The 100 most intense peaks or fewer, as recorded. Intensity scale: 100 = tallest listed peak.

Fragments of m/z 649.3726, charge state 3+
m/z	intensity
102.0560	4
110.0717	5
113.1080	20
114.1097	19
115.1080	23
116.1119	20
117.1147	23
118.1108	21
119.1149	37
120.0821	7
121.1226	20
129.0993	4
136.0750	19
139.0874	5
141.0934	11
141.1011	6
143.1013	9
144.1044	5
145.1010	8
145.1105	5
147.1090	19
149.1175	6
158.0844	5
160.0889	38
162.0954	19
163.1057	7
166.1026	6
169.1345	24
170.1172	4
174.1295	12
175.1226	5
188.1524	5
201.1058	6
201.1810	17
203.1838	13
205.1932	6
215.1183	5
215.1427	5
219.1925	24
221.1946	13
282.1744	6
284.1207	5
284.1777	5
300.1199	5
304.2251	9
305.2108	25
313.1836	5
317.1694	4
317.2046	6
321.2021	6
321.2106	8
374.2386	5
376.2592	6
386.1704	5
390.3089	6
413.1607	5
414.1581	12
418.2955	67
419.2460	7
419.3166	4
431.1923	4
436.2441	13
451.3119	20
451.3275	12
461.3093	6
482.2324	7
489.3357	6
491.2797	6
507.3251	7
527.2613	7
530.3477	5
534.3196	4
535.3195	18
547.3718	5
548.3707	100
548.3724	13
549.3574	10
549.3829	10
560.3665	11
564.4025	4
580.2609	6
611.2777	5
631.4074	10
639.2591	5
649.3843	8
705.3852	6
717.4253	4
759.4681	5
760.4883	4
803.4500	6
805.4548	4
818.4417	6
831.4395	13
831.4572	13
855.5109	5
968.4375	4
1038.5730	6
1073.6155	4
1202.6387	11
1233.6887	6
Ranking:
- [iTRAQ8plex]-IPSDNLEEPVPK[iTRAQ8plex] (90%)
Elemental formula: C73[13C]14H144N20[15N]2O27 | Monoisotopic mass: 1945.0982 Da | Precursor mass error: -1.1 ppm | Share of listed intensity explained: 40% | Protein match: Activity-dependent neuroprotector homeobox protein (Adnp, Q9Z103) | Protein's organism: Mus musculus | Neutral mass: 1945.096 Da | Order taken from the database: P2-N5, L6-E8, P9-V10
Peak labels:
ion	m/z
imm E	102.0560
tag reporter	113.1080
tag reporter	114.1097
tag reporter	115.1080
tag reporter	116.1119
tag reporter	117.1147
tag reporter	118.1108
tag reporter	119.1149
tag reporter	121.1226
internal PSD	300.1199
whole tag	305.2108
a1	390.3089
b1	418.2955
y1	451.3119
y2	548.3707
b5	831.4572
y5-H2O	855.5109
b8	1202.6387

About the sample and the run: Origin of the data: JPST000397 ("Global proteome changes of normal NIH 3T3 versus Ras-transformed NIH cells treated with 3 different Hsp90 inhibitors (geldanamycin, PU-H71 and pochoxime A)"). The sample originates from Mus musculus. Experimental condition: material: cultured fibroblast cells; time: 24 h treatment; medium: DMEM with 10% fetal bovine serum; mixed in run: normal NIH-3T3 and Ras-transformed NIH-3T3 cells treated with vehicle (DMSO), geldanamycin, PU-H71 or pochoxime A. The enzyme used for digestion was trypsin. Recorded on TripleTOF 5600.